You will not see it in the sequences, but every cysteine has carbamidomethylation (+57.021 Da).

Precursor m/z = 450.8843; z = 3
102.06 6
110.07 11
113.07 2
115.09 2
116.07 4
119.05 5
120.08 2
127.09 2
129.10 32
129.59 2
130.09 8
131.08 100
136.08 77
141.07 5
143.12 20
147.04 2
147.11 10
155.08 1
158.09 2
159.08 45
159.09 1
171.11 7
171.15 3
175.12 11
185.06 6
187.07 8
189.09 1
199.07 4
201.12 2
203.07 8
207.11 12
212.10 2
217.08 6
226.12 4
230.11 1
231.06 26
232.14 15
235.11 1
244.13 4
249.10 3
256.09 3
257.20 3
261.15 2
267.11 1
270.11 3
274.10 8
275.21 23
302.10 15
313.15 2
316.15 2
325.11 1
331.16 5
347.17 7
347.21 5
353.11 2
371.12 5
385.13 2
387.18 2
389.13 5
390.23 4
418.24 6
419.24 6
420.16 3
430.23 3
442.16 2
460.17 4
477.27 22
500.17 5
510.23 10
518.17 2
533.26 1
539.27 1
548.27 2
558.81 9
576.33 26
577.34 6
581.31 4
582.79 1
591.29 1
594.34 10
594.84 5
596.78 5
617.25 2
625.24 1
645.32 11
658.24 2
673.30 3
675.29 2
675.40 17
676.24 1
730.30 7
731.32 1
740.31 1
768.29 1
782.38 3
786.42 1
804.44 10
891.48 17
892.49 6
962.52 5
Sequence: SADDASEVVSDKK
P(correct): 99%
PTMs: none; Monoisotopic mass: 1349.6311 Da; Error: +0.0 ppm; Cleavages seen: 11 of 12; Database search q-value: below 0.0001; Measured neutral mass: 1349.631 Da; Residues whose order the peaks leave open: S1-A2
Interpreted peaks: 102.06 imm. E; 129.10 y1-H2O; 129.59 y2-NH3++; 130.09 y1-NH3; 131.08 a2; 141.07 b2-H2O; 147.11 y1; 159.08 b2; 185.06 int(SD-H2O); 187.07 int(AD); 189.09 int(SE-CO); 199.07 int(SE-H2O); 203.07 int(SD); 217.08 int(SE); 231.06 int(DD); 244.13 int(DK); 256.09 b3-H2O; 257.20 y2-H2O; 274.10 b3; 275.21 y2; 302.10 int(ADD); 313.15 int(SDK-H2O); 316.15 int(SEV); 331.16 int(SDK); 371.12 b4-H2O; 387.18 int(ASEV); 389.13 b4; 390.23 y3; 442.16 b5-H2O; 460.17 b5; 477.27 y4; 539.27 y10++; 576.33 y5; 596.78 y11++; 658.24 b7-H2O; 675.40 y6; 676.24 b7; 804.44 y7; 891.48 y8; 962.52 y9

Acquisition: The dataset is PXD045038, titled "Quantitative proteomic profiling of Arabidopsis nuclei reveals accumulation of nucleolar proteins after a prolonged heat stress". Material from Arabidopsis thaliana was analysed. Experimental condition: strain: Col-0; material: seedling nuclei; time: 15-day-old seedlings; medium: MS medium with 1% sucrose; extract: nuclear protein extract. Proteolysis was carried out with trypsin. Mass spectrometer: Q Exactive Plus.